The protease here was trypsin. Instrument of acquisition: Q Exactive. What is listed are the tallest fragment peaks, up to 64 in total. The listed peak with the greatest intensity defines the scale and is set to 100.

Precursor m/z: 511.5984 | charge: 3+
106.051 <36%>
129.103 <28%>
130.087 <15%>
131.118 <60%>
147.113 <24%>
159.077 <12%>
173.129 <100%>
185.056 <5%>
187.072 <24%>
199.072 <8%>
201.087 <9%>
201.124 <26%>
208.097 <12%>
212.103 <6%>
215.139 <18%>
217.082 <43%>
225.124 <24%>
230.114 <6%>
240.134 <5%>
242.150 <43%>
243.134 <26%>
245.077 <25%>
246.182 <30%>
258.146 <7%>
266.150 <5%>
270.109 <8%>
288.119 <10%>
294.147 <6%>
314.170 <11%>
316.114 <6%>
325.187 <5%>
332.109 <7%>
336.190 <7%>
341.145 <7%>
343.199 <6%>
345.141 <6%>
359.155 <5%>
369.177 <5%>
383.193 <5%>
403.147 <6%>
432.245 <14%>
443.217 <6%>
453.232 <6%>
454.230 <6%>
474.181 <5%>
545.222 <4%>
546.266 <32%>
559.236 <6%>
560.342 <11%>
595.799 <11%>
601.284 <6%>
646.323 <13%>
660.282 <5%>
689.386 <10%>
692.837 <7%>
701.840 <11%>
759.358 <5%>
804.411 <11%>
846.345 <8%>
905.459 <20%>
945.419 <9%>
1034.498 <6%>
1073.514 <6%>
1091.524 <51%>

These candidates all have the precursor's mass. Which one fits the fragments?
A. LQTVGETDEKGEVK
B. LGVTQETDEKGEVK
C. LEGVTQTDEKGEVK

Option A: LQTVGETDEKGEVK.

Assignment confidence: very strong, 99%
Matched peaks:
* 129.103 = y1-H2O+
* 130.087 = y1-NH3+
* 147.113 = y1+
* 225.124 = b2-NH3+
* 240.134 = TVG-H2O internal
* 242.150 = b2+
* 246.182 = y2+
* 258.146 = TVG internal
* 270.109 = GET-H2O internal
* 288.119 = GET internal
* 325.187 = b3-H2O+
* 336.190 = y6-H2O++
* 343.199 = b3+
* 403.147 = GETD internal
* 432.245 = y4+
* 453.232 = y8++
* 546.266 = y10++
* 560.342 = y5+
* 595.799 = y11++
* 646.323 = y12++
* 689.386 = y6+
* 701.840 = y13-NH3++
* 804.411 = y7+
* 905.459 = y8+
* 1034.498 = y9+
* 1073.514 = y10-H2O+
* 1091.524 = y10+